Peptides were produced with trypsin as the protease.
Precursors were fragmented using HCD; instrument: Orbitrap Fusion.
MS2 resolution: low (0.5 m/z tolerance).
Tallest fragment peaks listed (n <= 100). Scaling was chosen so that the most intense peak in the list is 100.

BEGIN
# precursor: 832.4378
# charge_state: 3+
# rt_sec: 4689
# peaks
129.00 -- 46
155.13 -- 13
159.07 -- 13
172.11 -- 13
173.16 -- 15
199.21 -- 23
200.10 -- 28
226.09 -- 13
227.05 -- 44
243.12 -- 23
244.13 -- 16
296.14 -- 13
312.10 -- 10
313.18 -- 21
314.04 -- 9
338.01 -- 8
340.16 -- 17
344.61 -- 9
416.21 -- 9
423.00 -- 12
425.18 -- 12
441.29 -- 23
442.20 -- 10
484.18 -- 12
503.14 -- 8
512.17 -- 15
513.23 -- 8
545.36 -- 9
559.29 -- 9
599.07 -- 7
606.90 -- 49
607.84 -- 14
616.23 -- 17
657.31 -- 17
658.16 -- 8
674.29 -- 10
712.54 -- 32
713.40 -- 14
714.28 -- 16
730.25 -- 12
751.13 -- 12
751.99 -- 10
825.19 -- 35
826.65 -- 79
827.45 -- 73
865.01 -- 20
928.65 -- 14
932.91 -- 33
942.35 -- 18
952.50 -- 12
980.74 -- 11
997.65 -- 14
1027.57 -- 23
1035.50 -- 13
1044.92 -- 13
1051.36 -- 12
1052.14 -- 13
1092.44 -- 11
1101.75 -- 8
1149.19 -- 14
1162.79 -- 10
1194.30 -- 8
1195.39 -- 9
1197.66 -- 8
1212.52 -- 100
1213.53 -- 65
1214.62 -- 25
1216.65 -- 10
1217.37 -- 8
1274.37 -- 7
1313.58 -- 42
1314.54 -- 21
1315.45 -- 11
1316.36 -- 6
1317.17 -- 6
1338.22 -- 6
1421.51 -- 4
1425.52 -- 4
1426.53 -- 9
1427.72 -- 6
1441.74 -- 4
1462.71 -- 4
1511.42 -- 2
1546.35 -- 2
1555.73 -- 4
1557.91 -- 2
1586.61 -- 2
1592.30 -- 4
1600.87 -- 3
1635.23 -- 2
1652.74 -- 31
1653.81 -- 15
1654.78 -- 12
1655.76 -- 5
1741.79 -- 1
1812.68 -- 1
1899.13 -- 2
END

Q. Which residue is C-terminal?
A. R, that is, arginine.

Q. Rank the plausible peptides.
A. QALESSNLPEITPEEQLAEKLR (0.99)

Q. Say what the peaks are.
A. b(2)+ 200.10; b(3)-NH3+ 296.14; b(3)+ 313.18; y(3)+ 416.21; b(4)-NH3+ 425.18; b(5)-NH3+ 512.17; y(4)+ 545.36; b(6)-NH3+ 599.07; y(10)++ 606.90; y(5)+ or b(6)+ 616.23; y(11)++ 657.31; y(12)++ 714.28; b(7)+ 730.25; y(18)++ 1027.57; b(10)-H2O+ 1051.36; y(19)++ 1092.44; y(10)+ 1212.52; y(10)+ isotope 1213.53; y(11)+ 1313.58; y(11)+ isotope 1314.54; y(12)+ 1426.53; y(12)+ isotope 1427.72; y(13)+ 1555.73; y(14)+ 1652.74; y(14)+ isotope 1653.81